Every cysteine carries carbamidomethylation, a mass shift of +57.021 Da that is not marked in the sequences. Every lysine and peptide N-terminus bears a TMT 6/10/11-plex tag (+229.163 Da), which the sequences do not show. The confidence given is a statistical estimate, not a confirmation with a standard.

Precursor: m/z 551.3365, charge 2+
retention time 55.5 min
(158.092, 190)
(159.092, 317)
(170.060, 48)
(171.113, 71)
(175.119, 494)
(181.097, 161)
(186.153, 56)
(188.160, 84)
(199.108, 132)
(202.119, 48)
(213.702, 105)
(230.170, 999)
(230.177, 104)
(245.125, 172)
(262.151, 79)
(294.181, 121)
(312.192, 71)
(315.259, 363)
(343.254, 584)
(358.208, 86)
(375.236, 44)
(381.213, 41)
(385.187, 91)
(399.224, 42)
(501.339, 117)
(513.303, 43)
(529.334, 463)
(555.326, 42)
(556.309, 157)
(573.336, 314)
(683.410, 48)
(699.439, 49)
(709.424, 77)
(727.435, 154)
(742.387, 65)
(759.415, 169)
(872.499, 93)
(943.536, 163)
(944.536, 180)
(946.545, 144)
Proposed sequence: LWPTLSR
Assignment confidence: 0.99
Next best: none
PTMs: only the fixed ones | Elemental formula: C49[13C]4H85N12[15N]O12 | Calculated monoisotopic mass: 1100.6545 Da | Error: +3.6 ppm | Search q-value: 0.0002 | Source protein: Myotubularin-related protein 5 (Sbf1, Q6ZPE2) | Protein's organism: Mus musculus | Order taken from the database: P3-T4
Fragment ions: y1 +R at 175.119, y2 +S at 262.151, y3 +L at 375.236, y5 +PT at 573.336, y6 +W at 759.415, b1 +L at 343.254, b2 +W at 529.334, b4 +PT at 727.435, y1-NH3 at 158.092, y2-NH3 at 245.125, y3-NH3 at 358.208, y5-H2O at 555.326, y5-NH3 at 556.309, y6-NH3 at 742.387, b4-H2O at 709.424, a1 at 315.259, a2 at 501.339, a4 at 699.439, internal PT-CO at 171.113, internal PT-H2O at 181.097, internal PT at 199.108, internal PTL-H2O at 294.181, internal PTL at 312.192, internal WPT at 385.187, internal PTLS at 399.224, imm(W) at 159.092, whole tag at 230.170

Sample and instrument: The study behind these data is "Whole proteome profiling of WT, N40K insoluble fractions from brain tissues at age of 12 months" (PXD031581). Species: Mus musculus. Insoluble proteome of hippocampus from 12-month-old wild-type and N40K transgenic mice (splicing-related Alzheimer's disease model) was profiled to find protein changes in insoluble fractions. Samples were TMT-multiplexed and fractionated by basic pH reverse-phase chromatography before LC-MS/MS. Conditions of this sample: run type: fraction series; material: hippocampus; time: 12 months of age; extract: RIPA-insoluble fraction (8 M urea, 2% SDS); tmt mix: wild type and N40K transgenic; fraction: 36. Cleaved with trypsin. MS2 spectra: HCD, acquired on Q Exactive HF.